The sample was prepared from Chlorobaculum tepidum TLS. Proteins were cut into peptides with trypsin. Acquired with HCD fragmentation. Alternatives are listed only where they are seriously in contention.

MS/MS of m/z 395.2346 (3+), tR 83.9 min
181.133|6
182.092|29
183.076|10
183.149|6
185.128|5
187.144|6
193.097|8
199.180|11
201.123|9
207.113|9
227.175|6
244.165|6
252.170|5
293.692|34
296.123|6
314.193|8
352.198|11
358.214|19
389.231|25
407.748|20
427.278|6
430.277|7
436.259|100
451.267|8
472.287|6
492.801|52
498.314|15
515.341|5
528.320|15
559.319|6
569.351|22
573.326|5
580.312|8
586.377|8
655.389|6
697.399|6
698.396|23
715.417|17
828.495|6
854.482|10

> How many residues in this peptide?
Peptide length = 11 residues.

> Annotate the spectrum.
515.341 (y4) | 586.377 (y5 +A) | 293.692 (y5²⁺) | 715.417 (y6 +E) | 358.214 (y6²⁺) | 407.748 (y7²⁺ +V) | 436.259 (y8²⁺ +G) | 492.801 (y9²⁺ +L) | 528.320 (y10²⁺ +A) | 314.193 (y2-NH3) | 427.278 (y3-NH3) | 498.314 (y4-NH3) | 569.351 (y5-NH3) | 698.396 (y6-NH3) | 854.482 (y8-NH3) | 182.092 (b2-H2O) | 183.076 (b2-NH3) | 352.198 (b4-H2O) | 451.267 (b5-H2O) | 580.312 (b6-H2O) | 389.231 (parent-H2O³⁺) | 185.128 (internal-AL)

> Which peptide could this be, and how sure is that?
QALGVEAALRR
Probability correct: 0.99